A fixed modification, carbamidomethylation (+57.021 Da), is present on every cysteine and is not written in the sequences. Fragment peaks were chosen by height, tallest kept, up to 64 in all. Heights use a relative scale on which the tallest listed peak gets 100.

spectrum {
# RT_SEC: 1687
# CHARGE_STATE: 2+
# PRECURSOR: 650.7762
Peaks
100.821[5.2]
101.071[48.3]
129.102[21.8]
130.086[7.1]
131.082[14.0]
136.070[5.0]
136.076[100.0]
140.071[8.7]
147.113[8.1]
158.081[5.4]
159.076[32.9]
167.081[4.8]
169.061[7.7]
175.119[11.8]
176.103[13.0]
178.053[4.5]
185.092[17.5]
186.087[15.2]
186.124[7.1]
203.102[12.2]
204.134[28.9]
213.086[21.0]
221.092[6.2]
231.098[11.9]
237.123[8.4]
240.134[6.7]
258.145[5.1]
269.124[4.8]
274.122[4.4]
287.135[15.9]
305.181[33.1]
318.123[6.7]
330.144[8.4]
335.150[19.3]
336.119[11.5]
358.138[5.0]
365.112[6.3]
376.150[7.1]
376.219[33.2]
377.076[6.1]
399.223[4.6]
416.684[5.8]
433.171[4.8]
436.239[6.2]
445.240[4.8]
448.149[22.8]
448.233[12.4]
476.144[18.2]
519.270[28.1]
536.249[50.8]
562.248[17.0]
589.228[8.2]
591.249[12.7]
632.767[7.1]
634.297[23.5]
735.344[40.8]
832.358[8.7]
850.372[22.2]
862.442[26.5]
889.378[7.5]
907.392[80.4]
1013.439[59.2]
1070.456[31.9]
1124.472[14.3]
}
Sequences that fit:
1. ETYGDTDAICR, 0.99
Mods: only the fixed ones
Formula: C52H81N15O22S
Calculated monoisotopic mass: 1299.5401 Da
Mass error: -1.8 ppm
Intensity explained: 43%
Observed mass: 1299.538 Da
Order taken from the database: E1-T2
Marked peaks:
immonium Y: 136.076
y1: 175.119
a2: 203.102
b2-H2O: 213.086
internal YG: 221.092
b2: 231.098
internal IC: 274.122
y2-NH3: 318.123
y2: 335.150
internal YGD: 336.119
b3-H2O: 376.150
y7-H2O 2+: 416.684
b4-H2O: 433.171
y3: 448.233
y4: 519.270
y5: 634.297
y6: 735.344
y7-H2O: 832.358
y7: 850.372
y8-H2O: 889.378
y8: 907.392
y9: 1070.456

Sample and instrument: Species of origin: Sus scrofa domesticus. The sample: material: cerebellar synaptosome AMPA receptor complexes; treatment: GluA4 nanobody (Nb74) pull-down. Protease: trypsin. Measured on Q Exactive Plus (HCD).